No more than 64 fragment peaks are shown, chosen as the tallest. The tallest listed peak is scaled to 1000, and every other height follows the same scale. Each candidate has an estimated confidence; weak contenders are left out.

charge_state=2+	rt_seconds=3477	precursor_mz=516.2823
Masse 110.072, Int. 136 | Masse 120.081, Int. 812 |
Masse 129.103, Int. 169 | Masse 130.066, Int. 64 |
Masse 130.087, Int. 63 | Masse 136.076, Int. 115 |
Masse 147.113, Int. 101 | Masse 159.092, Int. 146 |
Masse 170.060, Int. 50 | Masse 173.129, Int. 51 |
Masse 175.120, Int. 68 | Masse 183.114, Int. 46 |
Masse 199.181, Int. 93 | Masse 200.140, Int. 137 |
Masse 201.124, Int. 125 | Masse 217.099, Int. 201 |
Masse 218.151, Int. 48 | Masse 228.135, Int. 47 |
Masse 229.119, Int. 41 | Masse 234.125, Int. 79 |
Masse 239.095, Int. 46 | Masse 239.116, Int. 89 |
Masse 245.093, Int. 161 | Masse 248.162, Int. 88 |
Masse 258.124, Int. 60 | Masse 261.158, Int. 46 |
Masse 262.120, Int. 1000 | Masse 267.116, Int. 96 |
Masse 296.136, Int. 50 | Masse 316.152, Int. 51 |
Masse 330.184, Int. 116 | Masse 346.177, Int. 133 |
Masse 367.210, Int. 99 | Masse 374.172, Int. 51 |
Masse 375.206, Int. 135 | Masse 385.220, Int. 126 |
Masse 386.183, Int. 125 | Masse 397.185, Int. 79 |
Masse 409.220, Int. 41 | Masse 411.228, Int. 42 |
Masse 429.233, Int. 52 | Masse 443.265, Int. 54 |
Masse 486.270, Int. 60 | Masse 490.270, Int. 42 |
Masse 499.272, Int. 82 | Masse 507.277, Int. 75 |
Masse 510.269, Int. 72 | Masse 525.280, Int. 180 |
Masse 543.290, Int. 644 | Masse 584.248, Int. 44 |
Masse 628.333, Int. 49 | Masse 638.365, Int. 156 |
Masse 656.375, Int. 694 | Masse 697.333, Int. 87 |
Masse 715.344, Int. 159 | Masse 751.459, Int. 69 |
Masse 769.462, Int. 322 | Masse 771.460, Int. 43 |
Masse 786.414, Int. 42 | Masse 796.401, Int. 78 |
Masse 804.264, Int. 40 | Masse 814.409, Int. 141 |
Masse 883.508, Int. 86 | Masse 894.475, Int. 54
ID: FNILGTHTK selected as M+1 (90%)
Monoisotopic mass: 1029.5607 Da; Matched intensity: 66%; Bonds covered: 8 of 8; Protein match: Signal transducer and activator of transcription 1-alpha/beta (STAT1, P42224); Position in protein: 380-388; Taxon: Homo sapiens
Peak annotations:
* 110.07 = Imm-H
* 120.08 = Imm-F
* 129.10 = y1-H2O
* 130.09 = y1-NH3
* 147.11 = y1
* 200.14 = internal NI-CO
* 228.14 = internal NI
* 234.13 = a2
* 239.12 = internal TH
* 245.09 = b2-NH3
* 248.16 = y2
* 262.12 = b2
* 296.14 = internal GTH
* 367.21 = y3-H2O
* 375.21 = b3
* 385.22 = y3
* 397.19 = internal GTHT
* 409.22 = internal LGTH
* 486.27 = y4
* 507.28 = precursor-NH3²⁺
* 525.28 = y5-H2O
* 543.29 = y5
* 638.37 = y6-H2O
* 656.38 = y6
* 769.46 = y7
* 883.51 = y8

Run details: Sample origin: Homo sapiens. The protease here was trypsin. Fragmentation was done with HCD.